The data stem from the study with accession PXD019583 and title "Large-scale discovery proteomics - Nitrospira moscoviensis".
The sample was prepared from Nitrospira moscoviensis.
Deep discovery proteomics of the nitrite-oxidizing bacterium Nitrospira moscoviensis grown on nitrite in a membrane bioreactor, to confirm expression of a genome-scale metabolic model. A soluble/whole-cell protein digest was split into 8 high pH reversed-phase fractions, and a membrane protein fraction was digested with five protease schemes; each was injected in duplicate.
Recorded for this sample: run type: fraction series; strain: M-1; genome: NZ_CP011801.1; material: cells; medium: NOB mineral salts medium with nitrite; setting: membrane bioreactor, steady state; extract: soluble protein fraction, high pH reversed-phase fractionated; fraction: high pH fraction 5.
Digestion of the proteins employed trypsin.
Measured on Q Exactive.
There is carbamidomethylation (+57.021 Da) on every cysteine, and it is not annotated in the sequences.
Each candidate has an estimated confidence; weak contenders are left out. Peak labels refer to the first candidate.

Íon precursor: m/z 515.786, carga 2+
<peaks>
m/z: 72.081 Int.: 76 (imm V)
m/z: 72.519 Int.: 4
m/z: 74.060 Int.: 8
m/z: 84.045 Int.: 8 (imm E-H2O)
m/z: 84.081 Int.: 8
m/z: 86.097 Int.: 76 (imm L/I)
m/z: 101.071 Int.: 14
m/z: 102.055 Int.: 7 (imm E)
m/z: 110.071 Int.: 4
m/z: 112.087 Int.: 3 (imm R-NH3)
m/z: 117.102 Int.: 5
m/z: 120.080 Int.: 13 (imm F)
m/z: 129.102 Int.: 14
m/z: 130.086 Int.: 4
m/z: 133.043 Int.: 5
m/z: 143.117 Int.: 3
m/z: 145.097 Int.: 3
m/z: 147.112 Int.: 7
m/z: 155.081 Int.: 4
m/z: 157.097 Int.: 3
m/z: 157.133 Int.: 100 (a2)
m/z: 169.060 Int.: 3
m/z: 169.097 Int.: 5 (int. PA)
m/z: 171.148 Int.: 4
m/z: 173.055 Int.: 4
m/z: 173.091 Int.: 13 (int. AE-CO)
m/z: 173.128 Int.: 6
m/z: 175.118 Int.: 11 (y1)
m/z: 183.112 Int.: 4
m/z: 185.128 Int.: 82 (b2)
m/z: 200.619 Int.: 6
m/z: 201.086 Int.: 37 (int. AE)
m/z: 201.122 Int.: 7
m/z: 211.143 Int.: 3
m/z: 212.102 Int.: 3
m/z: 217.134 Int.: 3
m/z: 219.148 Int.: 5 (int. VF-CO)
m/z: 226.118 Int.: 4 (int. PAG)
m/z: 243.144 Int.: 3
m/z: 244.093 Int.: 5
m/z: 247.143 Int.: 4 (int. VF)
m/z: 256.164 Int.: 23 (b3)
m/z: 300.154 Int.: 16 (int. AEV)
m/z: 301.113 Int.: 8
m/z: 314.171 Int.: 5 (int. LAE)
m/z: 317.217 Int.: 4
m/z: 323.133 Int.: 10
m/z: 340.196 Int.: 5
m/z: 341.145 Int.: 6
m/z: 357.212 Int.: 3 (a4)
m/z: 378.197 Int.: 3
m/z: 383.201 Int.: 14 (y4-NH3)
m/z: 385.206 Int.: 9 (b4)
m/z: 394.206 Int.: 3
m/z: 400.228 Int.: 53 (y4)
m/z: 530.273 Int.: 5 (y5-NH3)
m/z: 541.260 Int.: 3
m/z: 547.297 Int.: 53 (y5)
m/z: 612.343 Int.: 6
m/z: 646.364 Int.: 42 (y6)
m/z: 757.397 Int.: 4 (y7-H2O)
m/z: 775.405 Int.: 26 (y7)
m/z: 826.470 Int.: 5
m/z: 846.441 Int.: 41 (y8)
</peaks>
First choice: ALAEVFPAGR
Confidence: firm, 99%
Chemical formula: C47H75N13O13
Share of listed intensity explained: 80%
Bonds covered: 6 of 9
Protein: Putative Sulfite reductase, contains SirA-like domain (NITMOv2_0334, A0A0K2G838)
Order not fixed by the main ion series: A1-L2, P7-G9